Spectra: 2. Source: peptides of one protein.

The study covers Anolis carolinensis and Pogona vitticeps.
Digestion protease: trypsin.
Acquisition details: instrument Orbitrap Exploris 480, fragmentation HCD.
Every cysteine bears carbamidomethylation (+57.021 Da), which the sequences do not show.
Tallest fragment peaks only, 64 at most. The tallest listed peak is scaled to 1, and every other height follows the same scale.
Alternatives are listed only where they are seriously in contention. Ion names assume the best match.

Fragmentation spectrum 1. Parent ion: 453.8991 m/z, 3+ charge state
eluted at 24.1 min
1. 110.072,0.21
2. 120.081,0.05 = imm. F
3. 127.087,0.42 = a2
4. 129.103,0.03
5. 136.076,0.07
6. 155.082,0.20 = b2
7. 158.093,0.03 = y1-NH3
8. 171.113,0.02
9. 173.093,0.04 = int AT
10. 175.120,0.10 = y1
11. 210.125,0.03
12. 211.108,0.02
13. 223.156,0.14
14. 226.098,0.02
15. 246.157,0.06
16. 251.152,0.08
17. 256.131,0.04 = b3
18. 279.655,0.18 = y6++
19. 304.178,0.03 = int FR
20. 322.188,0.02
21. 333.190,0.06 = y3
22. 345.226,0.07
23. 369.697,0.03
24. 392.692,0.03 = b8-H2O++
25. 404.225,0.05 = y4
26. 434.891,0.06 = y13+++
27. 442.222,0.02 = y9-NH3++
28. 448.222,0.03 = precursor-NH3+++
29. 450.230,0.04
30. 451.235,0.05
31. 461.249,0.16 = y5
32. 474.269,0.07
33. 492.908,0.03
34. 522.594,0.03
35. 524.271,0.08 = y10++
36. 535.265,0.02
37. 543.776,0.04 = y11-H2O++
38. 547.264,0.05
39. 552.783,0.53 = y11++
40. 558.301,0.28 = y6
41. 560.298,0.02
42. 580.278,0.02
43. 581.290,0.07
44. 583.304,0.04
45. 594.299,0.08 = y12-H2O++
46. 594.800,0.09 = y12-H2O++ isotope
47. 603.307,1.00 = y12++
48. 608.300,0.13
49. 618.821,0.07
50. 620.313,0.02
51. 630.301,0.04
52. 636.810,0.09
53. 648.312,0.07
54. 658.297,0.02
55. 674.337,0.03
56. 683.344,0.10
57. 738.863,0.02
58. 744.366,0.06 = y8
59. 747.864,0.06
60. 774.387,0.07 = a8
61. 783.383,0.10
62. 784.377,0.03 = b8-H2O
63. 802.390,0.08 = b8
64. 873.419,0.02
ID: GPTGFRGEPGATGR (near certain)
Likely also present: HIAEEADRKYEEVAR (4+), giving y2 246.157, b2 251.152, b3 322.188, y3 345.226, b4 451.235, y4 474.269, b5 580.278

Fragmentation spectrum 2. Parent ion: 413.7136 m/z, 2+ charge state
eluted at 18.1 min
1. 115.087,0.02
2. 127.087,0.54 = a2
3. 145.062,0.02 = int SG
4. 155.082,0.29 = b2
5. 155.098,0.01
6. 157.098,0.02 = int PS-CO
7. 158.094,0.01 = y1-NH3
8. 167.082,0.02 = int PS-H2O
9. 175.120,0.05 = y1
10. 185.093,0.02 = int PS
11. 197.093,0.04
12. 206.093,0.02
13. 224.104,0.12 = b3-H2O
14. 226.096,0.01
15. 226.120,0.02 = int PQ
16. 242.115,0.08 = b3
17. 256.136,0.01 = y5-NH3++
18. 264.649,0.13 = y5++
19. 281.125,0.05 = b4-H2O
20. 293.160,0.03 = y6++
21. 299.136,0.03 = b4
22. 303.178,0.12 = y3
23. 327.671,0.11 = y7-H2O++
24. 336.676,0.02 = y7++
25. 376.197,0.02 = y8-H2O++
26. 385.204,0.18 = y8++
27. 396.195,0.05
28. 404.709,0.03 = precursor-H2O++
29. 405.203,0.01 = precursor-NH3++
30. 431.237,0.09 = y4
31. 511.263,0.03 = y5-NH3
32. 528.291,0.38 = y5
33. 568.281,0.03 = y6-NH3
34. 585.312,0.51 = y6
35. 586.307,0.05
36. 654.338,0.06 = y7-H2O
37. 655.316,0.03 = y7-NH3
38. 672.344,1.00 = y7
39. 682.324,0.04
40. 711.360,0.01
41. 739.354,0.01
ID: GPSGPQGAR (near certain)

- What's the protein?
  Collagen alpha-2(I) chain (COL1A2, A0ABM5GML4, Pogona vitticeps).

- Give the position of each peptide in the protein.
  GPSGPQGAR (138-146), GPTGFRGEPGATGR (639-652).

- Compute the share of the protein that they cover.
  2% (23 of 1345 residues).